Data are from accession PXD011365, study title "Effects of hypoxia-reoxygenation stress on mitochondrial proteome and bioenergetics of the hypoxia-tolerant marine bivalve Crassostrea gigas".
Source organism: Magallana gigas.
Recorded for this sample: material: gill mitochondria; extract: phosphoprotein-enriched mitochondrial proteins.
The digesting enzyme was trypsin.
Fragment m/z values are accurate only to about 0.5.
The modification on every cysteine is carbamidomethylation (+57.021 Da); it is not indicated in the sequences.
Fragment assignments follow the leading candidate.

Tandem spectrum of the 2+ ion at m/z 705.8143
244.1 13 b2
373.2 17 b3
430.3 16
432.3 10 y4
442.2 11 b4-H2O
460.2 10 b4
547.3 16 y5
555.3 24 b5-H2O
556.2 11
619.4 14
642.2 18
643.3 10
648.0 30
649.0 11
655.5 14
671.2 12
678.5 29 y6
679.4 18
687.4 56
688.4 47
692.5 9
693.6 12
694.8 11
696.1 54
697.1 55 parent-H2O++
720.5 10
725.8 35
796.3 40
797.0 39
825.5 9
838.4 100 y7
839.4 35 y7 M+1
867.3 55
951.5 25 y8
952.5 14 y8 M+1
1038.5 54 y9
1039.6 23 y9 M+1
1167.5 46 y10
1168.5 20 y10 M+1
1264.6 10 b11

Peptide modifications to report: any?
None to report.

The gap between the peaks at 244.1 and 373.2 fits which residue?
Difference 129.1, in line with glutamate (E) (residue mass 129.0).

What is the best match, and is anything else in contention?
#1 NEESICMDTIAK (0.99)

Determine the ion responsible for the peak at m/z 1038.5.
m/z: 1038.5 | Ion: y9 | Description: the last 9 residues (SICMDTIAK), charge 1+